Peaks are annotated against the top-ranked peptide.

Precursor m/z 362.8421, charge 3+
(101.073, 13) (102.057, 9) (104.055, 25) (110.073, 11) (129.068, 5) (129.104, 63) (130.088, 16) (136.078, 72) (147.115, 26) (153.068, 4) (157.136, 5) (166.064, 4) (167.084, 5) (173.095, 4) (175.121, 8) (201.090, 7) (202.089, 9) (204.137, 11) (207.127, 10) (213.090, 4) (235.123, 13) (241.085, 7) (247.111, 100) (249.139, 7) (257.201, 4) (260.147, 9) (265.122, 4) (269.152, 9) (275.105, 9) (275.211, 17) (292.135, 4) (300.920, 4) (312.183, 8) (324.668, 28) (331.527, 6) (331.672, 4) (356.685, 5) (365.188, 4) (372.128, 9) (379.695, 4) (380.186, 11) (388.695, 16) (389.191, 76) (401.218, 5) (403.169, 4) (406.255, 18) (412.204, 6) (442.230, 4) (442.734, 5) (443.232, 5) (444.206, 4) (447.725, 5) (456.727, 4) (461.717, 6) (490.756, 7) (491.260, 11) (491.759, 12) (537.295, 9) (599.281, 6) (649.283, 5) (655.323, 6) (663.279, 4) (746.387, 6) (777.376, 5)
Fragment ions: immonium Q (101.07), a1+ (102.06), immonium M (104.06), y1-H2O+ (129.10), y1-NH3+ (130.09), immonium Y (136.08), y1+ (147.12), y2-H2O+ (257.20), int. MK (260.15), a2+ (265.12), y4++ (269.15), b2-H2O+ (275.11), y2+ (275.21), int. YQ (292.14), y5-H2O++ (324.67), y6-H2O++ (388.70), y6-NH3++ (389.19), b3-H2O+ (403.17), y3+ (406.26), y4+ (537.30), y6-NH3+ (777.38)
Suggested sequence: EYQEMMKK (0.99)
Formula: C46H75N11O15S2
Bonds covered: 4 of 7
From protein: Extracellular electron transfer flavoprotein PplA (pplA, A0AAW9K6Z1)
Organism: Carnobacterium maltaromaticum
Stretches of unproven order: E1-E4

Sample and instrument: The digest was prepared with trypsin. Instrument and fragmentation method: Q Exactive HF-X, HCD.